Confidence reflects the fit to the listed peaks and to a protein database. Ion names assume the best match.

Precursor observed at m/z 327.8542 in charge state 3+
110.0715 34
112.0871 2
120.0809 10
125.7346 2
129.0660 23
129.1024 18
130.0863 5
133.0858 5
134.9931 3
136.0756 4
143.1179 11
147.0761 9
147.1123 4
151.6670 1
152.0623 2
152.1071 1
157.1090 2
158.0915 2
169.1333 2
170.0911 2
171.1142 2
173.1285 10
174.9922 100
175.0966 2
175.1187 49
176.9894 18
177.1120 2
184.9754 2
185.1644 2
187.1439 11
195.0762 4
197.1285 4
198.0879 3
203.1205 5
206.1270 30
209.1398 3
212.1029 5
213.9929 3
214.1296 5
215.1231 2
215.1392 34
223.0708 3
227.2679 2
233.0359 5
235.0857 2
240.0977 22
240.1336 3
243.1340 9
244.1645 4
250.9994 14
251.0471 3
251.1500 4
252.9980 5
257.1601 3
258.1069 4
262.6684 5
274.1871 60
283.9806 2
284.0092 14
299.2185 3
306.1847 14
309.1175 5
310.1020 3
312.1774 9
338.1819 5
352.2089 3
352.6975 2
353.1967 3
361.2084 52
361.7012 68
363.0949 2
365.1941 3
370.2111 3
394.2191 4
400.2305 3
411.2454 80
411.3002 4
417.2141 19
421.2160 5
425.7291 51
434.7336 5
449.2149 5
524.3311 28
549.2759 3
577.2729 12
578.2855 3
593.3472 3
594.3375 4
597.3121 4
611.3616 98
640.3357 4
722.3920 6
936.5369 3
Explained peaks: y1 +R = 175.1187 | y2 +V = 274.1871 | y3 +H = 411.2454 | y3²⁺ = 206.1270 | y4 +L = 524.3311 | y4²⁺ = 262.6684 | y5 +S = 611.3616 | y5²⁺ = 306.1847 | y6²⁺ +Q = 370.2111 | y7²⁺ +E = 434.7336 | b2 +LE = 243.1340 | y1-H2O = 157.1090 | y1-NH3 = 158.0915 | y2-NH3 = 257.1601 | y3-NH3 = 394.2191 | y5-H2O = 593.3472 | y5-NH3 = 594.3375 | y6-NH3 = 722.3920 | y6-H2O²⁺ = 361.2084 | y6-NH3²⁺ = 361.7012 | y7-H2O²⁺ = 425.7291 | a2 = 215.1392 | int(EQ-H2O) = 240.0977 | int(LH) = 251.1500 | int(EQ) = 258.1069 | int(SLH) = 338.1819 | Imm-H = 110.0715 | Imm-R-NH3 = 112.0871
Likeliest peptide: LEQSLHVR
P(correct): 99%
Alternatives: none found
Molecular formula: C42H72N14O13; Calculated monoisotopic mass: 980.5403 Da; Precursor error: +0.4 ppm; Explained intensity: 61%; Bonds covered: 7 of 7; Protein: Ret finger protein-like 4B (RFPL4B, Q6ZWI9); Residues: 80-87; Taxon: Homo sapiens

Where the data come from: Sample: Homo sapiens. Proteins were digested with trypsin. Fragmentation type: HCD.